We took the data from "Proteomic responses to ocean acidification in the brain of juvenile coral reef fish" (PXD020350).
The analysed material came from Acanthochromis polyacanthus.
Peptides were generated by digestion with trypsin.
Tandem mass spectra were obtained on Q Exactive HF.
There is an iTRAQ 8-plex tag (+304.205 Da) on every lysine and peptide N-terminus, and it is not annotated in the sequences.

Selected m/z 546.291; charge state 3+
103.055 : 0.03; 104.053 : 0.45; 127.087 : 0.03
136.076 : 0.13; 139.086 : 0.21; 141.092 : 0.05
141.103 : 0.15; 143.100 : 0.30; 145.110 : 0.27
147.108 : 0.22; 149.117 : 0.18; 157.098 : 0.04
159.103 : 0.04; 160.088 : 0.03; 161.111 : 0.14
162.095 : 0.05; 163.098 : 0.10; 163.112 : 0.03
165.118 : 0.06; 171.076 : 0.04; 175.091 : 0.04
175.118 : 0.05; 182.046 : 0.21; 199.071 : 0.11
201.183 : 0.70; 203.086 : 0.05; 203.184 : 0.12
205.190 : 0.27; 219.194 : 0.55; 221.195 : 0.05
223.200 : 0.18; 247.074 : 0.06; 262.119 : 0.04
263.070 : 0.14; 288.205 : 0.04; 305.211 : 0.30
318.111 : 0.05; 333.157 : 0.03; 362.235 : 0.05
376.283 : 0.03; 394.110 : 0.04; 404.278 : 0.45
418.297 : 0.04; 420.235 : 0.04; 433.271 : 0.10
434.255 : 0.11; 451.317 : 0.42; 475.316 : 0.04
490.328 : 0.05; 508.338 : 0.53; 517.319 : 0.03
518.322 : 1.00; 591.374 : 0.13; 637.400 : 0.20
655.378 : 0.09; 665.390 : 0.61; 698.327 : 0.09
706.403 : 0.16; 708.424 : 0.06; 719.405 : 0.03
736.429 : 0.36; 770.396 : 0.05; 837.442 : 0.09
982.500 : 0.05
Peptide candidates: {"VNFAMDM[+15.9949]GK": "firm"}
Mods: oxidation on M7 | Formula: C57[13C]14H117N17[15N]2O20S2 | Share of listed intensity explained: 52% | Observed mass: 1635.851 Da
Fragment ions:
451.317  y1 +K
508.338  y2 +G
655.378  y3 +M[+15.9949]
770.396  y4 +D
404.278  b1 +V
518.322  b2 +N
665.390  b3 +F
736.429  b4 +A
982.500  b6 +MD
591.374  y3-CH4SO
706.403  y4-CH4SO
837.442  y5-CH4SO
719.405  b4-NH3
376.283  a1
490.328  a2
637.400  a3
175.091  int AM-CO
203.086  int AM
247.074  int MD
262.119  int NF
263.070  int DM[+15.9949]
318.111  int AMD
333.157  int NFA
394.110  int MDM[+15.9949]
104.053  immonium M
305.211  cleaved tag